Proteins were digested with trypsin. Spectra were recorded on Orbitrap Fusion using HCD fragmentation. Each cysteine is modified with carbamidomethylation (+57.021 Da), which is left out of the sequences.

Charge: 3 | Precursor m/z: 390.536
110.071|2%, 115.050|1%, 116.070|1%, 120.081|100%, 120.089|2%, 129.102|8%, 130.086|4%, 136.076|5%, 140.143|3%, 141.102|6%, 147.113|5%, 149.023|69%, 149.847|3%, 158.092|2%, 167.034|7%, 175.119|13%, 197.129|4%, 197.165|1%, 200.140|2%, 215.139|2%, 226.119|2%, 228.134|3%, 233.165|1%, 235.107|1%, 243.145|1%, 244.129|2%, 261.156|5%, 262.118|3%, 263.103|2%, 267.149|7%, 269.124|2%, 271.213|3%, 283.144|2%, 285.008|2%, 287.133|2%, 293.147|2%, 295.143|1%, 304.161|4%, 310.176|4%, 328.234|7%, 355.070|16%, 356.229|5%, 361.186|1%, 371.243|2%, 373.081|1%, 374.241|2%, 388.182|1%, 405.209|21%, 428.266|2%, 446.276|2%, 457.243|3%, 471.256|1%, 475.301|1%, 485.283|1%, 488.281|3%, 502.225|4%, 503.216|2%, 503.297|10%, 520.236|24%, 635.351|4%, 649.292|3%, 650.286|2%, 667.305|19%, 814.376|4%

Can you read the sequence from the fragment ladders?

The precursor ion (m/z 390.536, charge 3+) has a neutral mass of 1168.586 Da.

y ladder, starting at 19.018 for water plus a proton, read from the C-terminus:
y1 175.119: +156.101 = R
y2 304.161: +129.042 = E
y3 405.209: +101.048 = T
y4 520.236: +115.027 = D
y5 667.305: +147.069 = F
y6 814.376: +147.071 = F
Last y ion to whole peptide (MH+): 355.22 = a gap, left open

b ladder, read from the N-terminal end, beginning with a proton (1.007):
b 356.229: +355.222 = a gap, left open
b 503.297: +147.068 = F

So far the sequence reads {355.222}FFDTER, with masses in place of the unread parts.

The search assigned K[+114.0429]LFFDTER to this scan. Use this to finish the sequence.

K[+114.0429]L accounts for the 355.222 gap (calc. 355.222).
Its calculated mass is 1168.588 Da, and the precursor gives 1168.586.

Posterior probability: 99%
Fragment matches:
imm(F) 120.081
y1-NH3 158.092
y1 175.119
internal FD-CO 235.107
b3-H2O++ 243.145
internal FD 263.103
internal FF-CO 267.149
y2-NH3 287.133
internal FF 295.143
y2 304.161
a2 328.234
b2 356.229
y3-NH3 388.182
y3 405.209
a3 475.301
b3-H2O 485.283
y4-H2O 502.225
b3 503.297
y4 520.236
y5-H2O 649.292
y5 667.305
y6 814.376